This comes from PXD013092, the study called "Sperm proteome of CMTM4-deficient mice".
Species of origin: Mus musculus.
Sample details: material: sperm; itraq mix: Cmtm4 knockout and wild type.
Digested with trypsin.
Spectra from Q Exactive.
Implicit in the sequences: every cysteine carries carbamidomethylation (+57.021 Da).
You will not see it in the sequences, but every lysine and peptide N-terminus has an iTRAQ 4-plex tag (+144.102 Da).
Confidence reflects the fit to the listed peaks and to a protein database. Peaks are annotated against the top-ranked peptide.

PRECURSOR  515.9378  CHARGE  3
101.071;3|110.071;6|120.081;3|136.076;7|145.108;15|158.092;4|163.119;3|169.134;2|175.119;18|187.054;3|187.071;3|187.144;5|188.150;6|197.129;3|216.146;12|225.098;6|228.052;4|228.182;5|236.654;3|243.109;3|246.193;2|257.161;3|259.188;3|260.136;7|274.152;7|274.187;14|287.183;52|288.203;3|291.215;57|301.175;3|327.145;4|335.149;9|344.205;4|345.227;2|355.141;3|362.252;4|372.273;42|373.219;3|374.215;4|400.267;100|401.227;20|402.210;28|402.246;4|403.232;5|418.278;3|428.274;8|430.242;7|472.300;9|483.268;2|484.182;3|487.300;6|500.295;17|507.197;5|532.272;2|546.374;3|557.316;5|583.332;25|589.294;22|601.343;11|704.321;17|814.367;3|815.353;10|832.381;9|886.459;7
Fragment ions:
175.119	y1 +R
274.187	y2 +V
403.232	y3 +E
532.272	y4 +E
589.294	y5 +G
704.321	y6 +D
832.381	y7 +Q
216.146	b1 +A
344.205	b2 +Q
401.227	b3 +G
500.295	b4 +V
601.343	b5 +T
158.092	y1-17
257.161	y2-17
814.367	y7-18
815.353	y7-17
483.268	b4-17
583.332	b5-18
188.150	a1
472.300	a4
101.071	imm(Q)
145.108	cleaved tag
ID: AQGVTLQDGEEVR (confident)
Precursor mass error: -0.0 ppm | Share of listed intensity explained: 34% | From protein: Pyridine nucleotide-disulfide oxidoreductase domain-containing protein 2 (Pyroxd2, Q3U4I7) | Organism: Mus musculus